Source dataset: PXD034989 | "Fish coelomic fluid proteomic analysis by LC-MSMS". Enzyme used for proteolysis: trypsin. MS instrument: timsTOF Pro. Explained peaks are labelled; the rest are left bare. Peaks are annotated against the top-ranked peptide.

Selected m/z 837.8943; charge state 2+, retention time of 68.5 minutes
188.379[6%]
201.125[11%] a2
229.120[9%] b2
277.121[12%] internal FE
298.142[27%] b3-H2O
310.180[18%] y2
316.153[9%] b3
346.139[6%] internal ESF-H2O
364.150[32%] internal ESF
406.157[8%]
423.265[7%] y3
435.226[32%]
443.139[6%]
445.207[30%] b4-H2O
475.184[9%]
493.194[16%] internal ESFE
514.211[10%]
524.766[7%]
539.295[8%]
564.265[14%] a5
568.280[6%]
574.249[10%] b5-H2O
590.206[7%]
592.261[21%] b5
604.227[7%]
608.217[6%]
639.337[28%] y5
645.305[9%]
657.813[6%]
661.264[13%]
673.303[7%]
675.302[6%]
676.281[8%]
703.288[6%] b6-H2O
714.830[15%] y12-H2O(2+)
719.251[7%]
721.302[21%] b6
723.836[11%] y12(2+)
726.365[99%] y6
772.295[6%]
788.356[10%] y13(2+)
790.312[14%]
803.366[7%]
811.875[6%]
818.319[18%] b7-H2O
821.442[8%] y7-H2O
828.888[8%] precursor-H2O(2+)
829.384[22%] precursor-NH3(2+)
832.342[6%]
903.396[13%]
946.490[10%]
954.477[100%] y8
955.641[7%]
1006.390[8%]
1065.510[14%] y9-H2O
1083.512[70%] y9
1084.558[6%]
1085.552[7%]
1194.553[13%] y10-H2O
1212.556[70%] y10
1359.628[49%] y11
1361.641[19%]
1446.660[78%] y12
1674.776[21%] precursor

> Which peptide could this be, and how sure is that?
VESFEEDLSTDIYK, probability 99%

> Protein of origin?
Complement C3-like (LOC116042833, A0A8C9WYS2, Sander lucioperca), residues 1540 to 1553.